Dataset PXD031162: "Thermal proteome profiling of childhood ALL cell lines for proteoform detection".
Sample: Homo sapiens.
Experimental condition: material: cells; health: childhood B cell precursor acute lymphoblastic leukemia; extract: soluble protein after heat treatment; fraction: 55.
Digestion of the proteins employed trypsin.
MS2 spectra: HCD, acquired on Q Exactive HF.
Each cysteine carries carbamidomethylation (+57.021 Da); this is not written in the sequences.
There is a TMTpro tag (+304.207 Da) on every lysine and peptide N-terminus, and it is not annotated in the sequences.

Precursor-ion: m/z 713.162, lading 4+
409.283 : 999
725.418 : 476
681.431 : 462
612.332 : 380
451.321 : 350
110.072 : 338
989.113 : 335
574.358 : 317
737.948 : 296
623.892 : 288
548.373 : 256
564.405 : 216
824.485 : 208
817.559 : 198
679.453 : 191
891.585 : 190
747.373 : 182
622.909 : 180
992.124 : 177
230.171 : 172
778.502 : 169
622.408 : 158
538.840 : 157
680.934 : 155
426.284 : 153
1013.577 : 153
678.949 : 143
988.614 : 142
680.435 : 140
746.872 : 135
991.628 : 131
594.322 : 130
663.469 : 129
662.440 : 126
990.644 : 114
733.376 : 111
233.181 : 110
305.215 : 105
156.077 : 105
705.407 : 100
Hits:
1. GYSLVSGGTDNHLVLVDLRPK via the M+1 peak - 90%
Modified residues: only the fixed ones; Calculated monoisotopic mass: 2847.6104 Da; Matched intensity: 50%; Residues whose order the peaks leave open: G1-S3, S6-H12, V14-D17, L18-R19
Marked peaks: 110.07 is imm(H), 305.22 is intact tag, 409.28 is y4(2+), 451.32 is y1, 548.37 is y2, 594.32 is b3-H2O, 612.33 is b3, 622.41 is y8(2+), 622.91 is y8(2+) iso1, 678.95 is y9(2+), 679.45 is y9(2+) iso1, 725.42 is b4, 746.87 is b12(2+), 747.37 is b12(2+) iso1, 817.56 is y4, 824.49 is b5